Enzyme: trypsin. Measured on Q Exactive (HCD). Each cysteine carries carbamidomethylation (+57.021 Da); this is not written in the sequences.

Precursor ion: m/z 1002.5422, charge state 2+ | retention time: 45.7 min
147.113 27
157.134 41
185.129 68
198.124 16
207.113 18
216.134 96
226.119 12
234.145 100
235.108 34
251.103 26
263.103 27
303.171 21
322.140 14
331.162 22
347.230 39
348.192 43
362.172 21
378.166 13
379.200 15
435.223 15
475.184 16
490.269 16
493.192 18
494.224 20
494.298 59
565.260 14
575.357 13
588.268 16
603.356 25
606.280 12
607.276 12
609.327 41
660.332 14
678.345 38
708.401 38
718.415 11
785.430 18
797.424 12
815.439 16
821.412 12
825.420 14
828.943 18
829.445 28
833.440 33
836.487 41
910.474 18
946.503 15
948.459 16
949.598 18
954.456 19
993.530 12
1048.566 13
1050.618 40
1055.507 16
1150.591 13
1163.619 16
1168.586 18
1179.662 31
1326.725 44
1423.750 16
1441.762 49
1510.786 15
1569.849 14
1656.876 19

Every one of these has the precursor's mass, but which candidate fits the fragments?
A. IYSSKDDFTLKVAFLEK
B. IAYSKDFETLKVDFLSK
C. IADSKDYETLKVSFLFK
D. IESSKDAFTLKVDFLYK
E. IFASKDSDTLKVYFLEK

B, sequence IAYSKDFETLKVDFLSK. The b and y ions that match come to 1 for A, 25 for B, 3 for C, 2 for D and 1 for E.

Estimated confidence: confident
Matched peaks:
y1 147.11
a2 157.13
b2 185.13
internal-AY-CO 207.11
y2-H2O 216.13
y2 234.15
internal-AY 235.11
internal-YS 251.10
internal-DF 263.10
internal-AYS 322.14
internal-SKD 331.16
y3 347.23
b3 348.19
internal-VDF 362.17
internal-FET 378.17
internal-YSK 379.20
b4 435.22
internal-KVDF 490.27
internal-DFET 493.19
internal-YSKD 494.22
y4 494.30
y5 609.33
b6-H2O 660.33
b6 678.35
y6 708.40
y13++ 785.43
a7 797.42
b7 825.42
y14++ 828.94
y14++ M+1 829.45
y7 836.49
y15++ 910.47
b8 954.46
precursor-H2O++ 993.53
y9 1050.62
b9 1055.51
b10-H2O 1150.59
b10 1168.59
y10 1179.66
y11 1326.73
y12-H2O 1423.75
y12 1441.76
b13 1510.79
y13 1569.85
y14 1656.88